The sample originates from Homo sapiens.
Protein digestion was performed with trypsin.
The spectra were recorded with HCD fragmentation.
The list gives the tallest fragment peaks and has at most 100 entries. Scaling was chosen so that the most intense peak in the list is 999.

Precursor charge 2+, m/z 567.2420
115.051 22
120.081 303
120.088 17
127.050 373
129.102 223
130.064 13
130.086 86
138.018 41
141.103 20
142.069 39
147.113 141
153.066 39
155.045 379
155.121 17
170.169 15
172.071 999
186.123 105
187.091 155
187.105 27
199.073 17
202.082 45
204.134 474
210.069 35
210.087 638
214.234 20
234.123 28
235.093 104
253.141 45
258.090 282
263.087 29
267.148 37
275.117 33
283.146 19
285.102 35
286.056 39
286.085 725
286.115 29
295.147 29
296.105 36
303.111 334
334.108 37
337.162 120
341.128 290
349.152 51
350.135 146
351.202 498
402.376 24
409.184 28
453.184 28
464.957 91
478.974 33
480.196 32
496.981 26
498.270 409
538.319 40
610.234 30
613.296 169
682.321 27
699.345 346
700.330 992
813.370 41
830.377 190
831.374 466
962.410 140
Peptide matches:
  GNMMSN(deam)FFGK - 0.99
Modifications: deamidation on N6
Matched intensity: 67%
Bonds covered: 8 of 9
Protein's organism: Homo sapiens
Neutral mass: 1132.469 Da
Peaks accounted for: 147.113 y1+ +K; 204.134 y2+ +G; 351.202 y3+ +F; 498.270 y4+ +F; 613.296 y5+ +N(deam); 700.330 y6+ +S; 831.374 y7+ +M; 962.410 y8+ +M; 172.071 b2+ +GN; 303.111 b3+ +M; 129.102 y1-H2O+; 130.086 y1-NH3+; 186.123 y2-H2O+; 187.105 y2-NH3+; 682.321 y6-H2O+; 155.045 b2-NH3+; 285.102 b3-H2O+; 286.085 b3-NH3+; 275.117 a3+; 235.093 internal MM-CO; 263.087 internal MM; 334.108 internal MSN(deam); 350.135 internal SN(deam)F; 120.081 imm. F